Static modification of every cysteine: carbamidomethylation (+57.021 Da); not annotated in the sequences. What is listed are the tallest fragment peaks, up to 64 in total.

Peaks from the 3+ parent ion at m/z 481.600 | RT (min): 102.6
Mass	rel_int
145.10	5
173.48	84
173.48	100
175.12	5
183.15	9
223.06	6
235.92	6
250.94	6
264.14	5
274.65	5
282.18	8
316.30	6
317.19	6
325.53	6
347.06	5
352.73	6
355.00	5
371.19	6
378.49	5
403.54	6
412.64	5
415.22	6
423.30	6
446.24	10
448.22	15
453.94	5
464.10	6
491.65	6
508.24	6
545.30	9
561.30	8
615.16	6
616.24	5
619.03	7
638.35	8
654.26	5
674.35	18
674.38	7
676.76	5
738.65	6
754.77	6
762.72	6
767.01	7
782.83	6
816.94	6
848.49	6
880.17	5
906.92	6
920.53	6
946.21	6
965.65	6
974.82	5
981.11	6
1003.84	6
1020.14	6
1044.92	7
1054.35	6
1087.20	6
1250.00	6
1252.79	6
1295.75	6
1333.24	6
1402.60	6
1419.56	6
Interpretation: TAIEQLLEVEAAR [probable, 90%]
Modified residues: none | Elemental formula: C62H107N17O22 | Monoisotopic mass: 1441.7777 Da | Cleavages seen: 6 of 12 | From protein: diphthine methyl ester synthase (CHLRE_05g233300v5, A0A2K3DRT9) | Organism: Chlamydomonas reinhardtii | Neutral mass: 1441.778 Da
Identified fragments: 674.35 y6; 446.24 y4; 545.30 y5; 638.35 b6-H2O; 317.19 y3; 415.22 b4; 175.12 y1; 145.10 a2

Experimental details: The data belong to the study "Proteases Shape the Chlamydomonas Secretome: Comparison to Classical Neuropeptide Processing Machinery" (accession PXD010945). Organism of origin: Chlamydomonas reinhardtii. The sample: material: soluble secretome of mating gametes; extract: SDS-PAGE gel slice, tryptic digest. The protein sample was treated with trypsin for digestion. Mass spectrometer Orbitrap Fusion, fragmentation HCD.